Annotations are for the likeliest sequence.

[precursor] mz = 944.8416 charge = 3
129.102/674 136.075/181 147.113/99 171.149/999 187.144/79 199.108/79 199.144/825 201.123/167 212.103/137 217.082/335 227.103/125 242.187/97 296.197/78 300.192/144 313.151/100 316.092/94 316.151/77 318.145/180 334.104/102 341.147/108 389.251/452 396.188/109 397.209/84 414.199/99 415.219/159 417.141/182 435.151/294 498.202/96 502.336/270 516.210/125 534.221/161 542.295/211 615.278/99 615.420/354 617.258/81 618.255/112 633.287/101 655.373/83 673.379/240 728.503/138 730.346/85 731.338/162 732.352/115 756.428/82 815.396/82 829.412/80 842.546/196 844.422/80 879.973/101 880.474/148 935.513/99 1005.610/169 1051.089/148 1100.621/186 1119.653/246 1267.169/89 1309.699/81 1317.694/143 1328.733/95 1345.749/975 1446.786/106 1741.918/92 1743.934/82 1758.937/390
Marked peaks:
mz,ion
147.113,y1
389.251,y4
502.336,y5
615.420,y6
728.503,y7
842.546,y8
1005.610,y9
1119.653,y10
1345.749,y12
673.379,y12++
1446.786,y13
1758.937,y16
879.973,y16++
1051.089,y19++
1100.621,y20++
1267.169,y22++
1317.694,y23++
199.144,b2
300.192,b3
415.219,b4
633.287,b5
732.352,b6
129.102,y1-H2O
1328.733,y12-NH3
1741.918,y16-NH3
935.513,y17-NH3++
397.209,b4-H2O
615.278,b5-H2O
815.396,b7-H2O
171.149,a2
199.108,int TP
201.123,int VT
212.103,int PN
217.082,int TD
227.103,int PE
242.187,int IK
313.151,int PNT
316.151,int VTD
318.145,int W[+31.9898]V
334.104,int DW[+31.9898]
341.147,int PEN
414.199,int PNTT
417.141,int TDW[+31.9898]-H2O
435.151,int TDW[+31.9898]
534.221,int VTDW[+31.9898]
618.255,int PENYN
731.338,int PENYNI
136.075,Imm-Y
880.474,y16++ isotope
Sequences that fit: {"VVTDW[+31.9898]VTIKPNTTPENYNILIGGKK": "90%"}
PTMs: dioxidation on W5
Molecular formula: C128H206N32O40
Calculated mass: 2831.5069 Da
Precursor mass error: -1.4 ppm
Explained intensity: 88%
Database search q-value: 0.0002

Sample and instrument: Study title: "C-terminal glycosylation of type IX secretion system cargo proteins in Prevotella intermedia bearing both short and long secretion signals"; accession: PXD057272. This sample is of Prevotella intermedia ATCC 25611 = DSM 20706 origin. The sample: strain: ATCC 25611; medium: brain-heart infusion and tryptic soy broth with hemin, vitamin K and cysteine; time: 24 h growth. Digestion of the proteins employed trypsin. Acquisition was done on Orbitrap Fusion Lumos.